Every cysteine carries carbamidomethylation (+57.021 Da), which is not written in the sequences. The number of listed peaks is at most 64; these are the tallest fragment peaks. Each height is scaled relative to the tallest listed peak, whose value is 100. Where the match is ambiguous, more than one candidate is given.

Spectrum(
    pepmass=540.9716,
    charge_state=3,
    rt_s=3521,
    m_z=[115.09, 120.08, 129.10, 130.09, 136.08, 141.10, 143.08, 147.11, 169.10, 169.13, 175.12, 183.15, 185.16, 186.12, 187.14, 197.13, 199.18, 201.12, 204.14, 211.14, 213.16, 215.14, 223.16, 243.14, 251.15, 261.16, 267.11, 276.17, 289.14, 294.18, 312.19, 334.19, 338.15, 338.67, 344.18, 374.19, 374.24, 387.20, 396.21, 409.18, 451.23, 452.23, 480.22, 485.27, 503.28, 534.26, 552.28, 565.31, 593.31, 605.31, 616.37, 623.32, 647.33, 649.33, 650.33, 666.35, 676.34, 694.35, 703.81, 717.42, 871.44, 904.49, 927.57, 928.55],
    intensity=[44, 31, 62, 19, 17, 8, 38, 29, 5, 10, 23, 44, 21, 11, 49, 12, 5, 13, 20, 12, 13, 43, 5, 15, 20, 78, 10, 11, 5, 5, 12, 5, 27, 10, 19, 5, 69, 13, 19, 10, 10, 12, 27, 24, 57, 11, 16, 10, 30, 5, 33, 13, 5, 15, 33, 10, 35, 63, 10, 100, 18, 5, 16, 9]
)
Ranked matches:
1. AAAEHLTPITLELGGK (confidence 99%)
Modified residues: none
Mass error: +2.9 ppm
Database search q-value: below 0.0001
Organism: Dreissena polymorpha
Annotated peaks: y7 717.42; y3 261.16; y4 374.24; b7 694.35; y1-H2O 129.10; y5 503.28; int. LT-CO 187.14; a2 115.09; int. PI-CO 183.15; int. LT 215.14; b2 143.08; b7-H2O 676.34; y6 616.37; b6 593.31; y1 147.11; b5 480.22; int. AEH 338.15; y5-H2O 485.27; int. HL 251.15; y2 204.14; y1-NH3 130.09; b8++ 396.21; int. TLE 344.18; int. LE 243.14; b8-H2O++ 387.20; int. LTP 312.19; int. LT-H2O 197.13; a5 452.23; int. PI 211.14; a3 186.12; int. EH 267.11; int. AAEH 409.18; int. AEHL 451.23; b7-H2O++ 338.67; a6 565.31; int. LTP-H2O 294.18; b9 904.49; int. HL-CO 223.16

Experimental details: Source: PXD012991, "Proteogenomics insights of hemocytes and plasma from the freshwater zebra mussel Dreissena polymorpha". The sample was taken from Dreissena polymorpha. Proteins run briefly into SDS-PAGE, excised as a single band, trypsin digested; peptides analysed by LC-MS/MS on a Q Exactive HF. The proteins were cleaved with trypsin.